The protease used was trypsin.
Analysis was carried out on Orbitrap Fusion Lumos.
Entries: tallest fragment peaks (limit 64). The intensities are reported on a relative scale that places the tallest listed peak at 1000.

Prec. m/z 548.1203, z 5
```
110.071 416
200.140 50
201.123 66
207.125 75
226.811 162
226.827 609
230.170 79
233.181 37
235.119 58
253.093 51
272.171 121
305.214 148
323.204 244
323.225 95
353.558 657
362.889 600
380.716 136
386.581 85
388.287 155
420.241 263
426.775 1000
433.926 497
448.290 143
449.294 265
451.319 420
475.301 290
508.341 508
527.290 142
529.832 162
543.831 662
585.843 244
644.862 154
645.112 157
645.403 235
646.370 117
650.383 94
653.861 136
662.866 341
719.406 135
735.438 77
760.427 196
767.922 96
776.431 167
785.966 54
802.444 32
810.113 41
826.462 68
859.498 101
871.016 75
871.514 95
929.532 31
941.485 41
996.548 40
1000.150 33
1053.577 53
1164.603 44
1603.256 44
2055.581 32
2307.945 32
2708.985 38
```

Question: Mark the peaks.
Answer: 426.775 b2 2+, 543.831 b4 2+, 362.889 b4 3+, 508.341 y2, 433.926 b6 3+, 451.319 y1, 110.071 Imm-H, 662.866 y10 2+, 475.301 b3 2+, 420.241 b1, 323.204 y3 2+, 645.403 y3, 760.427 y4, 776.431 y12 2+, 305.214 cleaved tag, 527.290 y7 2+, 653.861 y10-H2O 2+, 380.716 y4 2+, 719.406 y11 2+, 859.498 y5, 767.922 y12-NH3 2+, 871.514 b11 2+ iso1, 650.383 b6 2+, 735.438 b8 2+, 207.125 int(PH-CO), 871.016 b11 2+, 235.119 int(PH), 785.966 b9 2+, 1053.577 y7, 253.093 int(DH), 996.548 y6

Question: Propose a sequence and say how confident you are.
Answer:
- [+304.2071]-N[+0.9840]K[+304.2071]PHVNIGTIGHVDHGK[+304.2071] 99%

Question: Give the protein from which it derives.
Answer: Elongation factor Tu (tuf, Q6MJ00), residues 9 to 25.

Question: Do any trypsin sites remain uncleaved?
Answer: No.